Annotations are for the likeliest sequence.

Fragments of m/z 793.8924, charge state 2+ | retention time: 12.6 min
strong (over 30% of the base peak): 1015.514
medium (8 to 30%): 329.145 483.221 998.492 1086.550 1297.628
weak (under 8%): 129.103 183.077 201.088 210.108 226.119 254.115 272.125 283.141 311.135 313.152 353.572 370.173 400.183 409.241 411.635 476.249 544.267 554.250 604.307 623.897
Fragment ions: 476.25 [y(4)], 604.31 [y(5)], 1015.51 [y(9)], 1086.55 [y(10)], 201.09 [b(2)], 272.13 [b(3)], 329.15 [b(4)], 400.18 [b(5)], 129.10 [y(1)-H2O], 998.49 [y(9)-NH3], 183.08 [b(2)-H2O], 254.12 [b(3)-H2O], 311.14 [b(4)-H2O], 483.22 [b(6)-H2O], 554.25 [b(7)-H2O], 313.15 [internal PTN]
Candidates: {"[Acetyl]-ASAGATAPTNVQNSQK": "near certain, 99%"}
Elemental formula: C64H107N21O26
Theoretical neutral mass: 1585.7696 Da
Precursor error: +0.4 ppm
Share of listed intensity explained: 88%
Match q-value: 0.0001

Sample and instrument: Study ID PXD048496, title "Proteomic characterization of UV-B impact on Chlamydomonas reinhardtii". The sample was taken from Chlamydomonas reinhardtii. Experimental condition: material: cells, membrane-enriched pellet; treatment: control (UV-B blocked); time: 16 h; medium: High Salt Medium. Protease for the digest: trypsin. The spectra were recorded on Q Exactive HF.